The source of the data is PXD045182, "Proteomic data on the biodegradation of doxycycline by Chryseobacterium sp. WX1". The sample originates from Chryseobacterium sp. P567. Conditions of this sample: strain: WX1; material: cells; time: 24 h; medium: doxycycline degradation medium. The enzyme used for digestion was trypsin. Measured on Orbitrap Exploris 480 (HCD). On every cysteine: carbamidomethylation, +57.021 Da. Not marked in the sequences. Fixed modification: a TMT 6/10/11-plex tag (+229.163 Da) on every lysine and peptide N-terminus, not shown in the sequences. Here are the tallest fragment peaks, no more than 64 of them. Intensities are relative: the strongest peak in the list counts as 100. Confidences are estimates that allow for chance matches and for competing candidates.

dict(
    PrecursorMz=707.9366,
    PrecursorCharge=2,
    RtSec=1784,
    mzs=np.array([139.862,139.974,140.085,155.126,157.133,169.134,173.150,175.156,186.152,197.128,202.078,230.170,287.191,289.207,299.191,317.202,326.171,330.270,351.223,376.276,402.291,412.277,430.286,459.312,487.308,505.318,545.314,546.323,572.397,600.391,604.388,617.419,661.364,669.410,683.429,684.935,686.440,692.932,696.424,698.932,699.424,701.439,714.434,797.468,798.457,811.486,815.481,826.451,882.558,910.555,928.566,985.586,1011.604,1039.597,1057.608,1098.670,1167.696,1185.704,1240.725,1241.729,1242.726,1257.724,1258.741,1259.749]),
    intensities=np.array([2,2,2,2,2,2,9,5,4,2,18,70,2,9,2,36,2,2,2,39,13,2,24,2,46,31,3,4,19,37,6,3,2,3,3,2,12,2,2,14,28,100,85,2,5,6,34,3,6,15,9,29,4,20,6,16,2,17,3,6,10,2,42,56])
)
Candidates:
  SLGLNPVEK, 0.99
Cleavages seen: 8 of 8; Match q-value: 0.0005; Neutral mass: 1413.859 Da; Stretches of unproven order: none
Peak assignments: y1 (376.276), y2 (505.318), y3 (604.388), y4 (701.439), y4^2 (351.223), y5 (815.481), y6 (928.566), y7 (985.586), y8 (1098.670), b1 (317.202), b2 (430.286), b3 (487.308), b4 (600.391), b5 (714.434), b6 (811.486), b7 (910.555), b8 (1039.597), y4-H2O (683.429), y5-H2O (797.468), y5-NH3 (798.457), b2-H2O (412.277), b5-H2O (696.424), a1 (289.207), a2 (402.291), a3 (459.312), a4 (572.397), a5 (686.440), a7 (882.558), a8 (1011.604), parent-H2O^2 (698.932), parent-NH3^2 (699.424), PV-CO internal (169.134), PV internal (197.128), PVE internal (326.171), intact tag (230.170)